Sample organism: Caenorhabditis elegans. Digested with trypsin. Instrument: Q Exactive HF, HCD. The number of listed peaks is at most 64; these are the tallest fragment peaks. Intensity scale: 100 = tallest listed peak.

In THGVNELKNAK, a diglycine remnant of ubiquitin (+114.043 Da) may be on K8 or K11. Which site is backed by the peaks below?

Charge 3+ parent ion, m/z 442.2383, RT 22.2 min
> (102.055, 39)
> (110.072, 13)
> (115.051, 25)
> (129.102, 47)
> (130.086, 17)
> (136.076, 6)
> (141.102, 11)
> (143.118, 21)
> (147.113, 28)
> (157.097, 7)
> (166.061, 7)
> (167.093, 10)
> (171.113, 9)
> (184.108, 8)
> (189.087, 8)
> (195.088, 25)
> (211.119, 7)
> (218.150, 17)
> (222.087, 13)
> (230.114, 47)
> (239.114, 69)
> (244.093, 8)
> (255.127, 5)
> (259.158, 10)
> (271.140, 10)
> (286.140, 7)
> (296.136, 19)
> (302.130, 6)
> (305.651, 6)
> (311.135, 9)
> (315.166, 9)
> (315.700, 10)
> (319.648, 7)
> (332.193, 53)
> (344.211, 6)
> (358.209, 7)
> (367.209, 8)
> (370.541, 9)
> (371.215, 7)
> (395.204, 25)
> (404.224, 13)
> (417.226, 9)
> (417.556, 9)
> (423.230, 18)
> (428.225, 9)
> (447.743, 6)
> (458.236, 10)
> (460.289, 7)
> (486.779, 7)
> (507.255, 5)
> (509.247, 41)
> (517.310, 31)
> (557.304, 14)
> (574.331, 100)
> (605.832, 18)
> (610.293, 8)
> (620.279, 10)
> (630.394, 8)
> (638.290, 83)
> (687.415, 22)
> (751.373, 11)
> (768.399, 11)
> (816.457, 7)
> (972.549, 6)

For y1 at 147.113 and y2 at 218.150, K8 gives a match and placement on K11 gives none. The answer is K8, corresponding to THGVNELK(gg)NAK.

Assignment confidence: confident, 99%
Peak identities: 102.055 imm. E, 110.072 imm. H, 129.102 y1-H2O, 130.086 y1-NH3, 147.113 y1, 157.097 int. GV, 167.093 int. HG-CO, 195.088 int. HG, 211.119 a2, 218.150 y2, 239.114 b2, 244.093 int. NE, 255.127 b5++, 271.140 int. GVN, 296.136 b3, 311.135 b6-NH3++, 315.166 y3-NH3, 319.648 b6++, 332.193 y3, 344.211 y5++, 367.209 a4, 395.204 b4, 428.225 int. K(gg)NA, 509.247 b5, 557.304 y4-NH3, 574.331 y4, 610.293 a6, 620.279 b6-H2O, 638.290 b6, 687.415 y5, 751.373 b7, 816.457 y6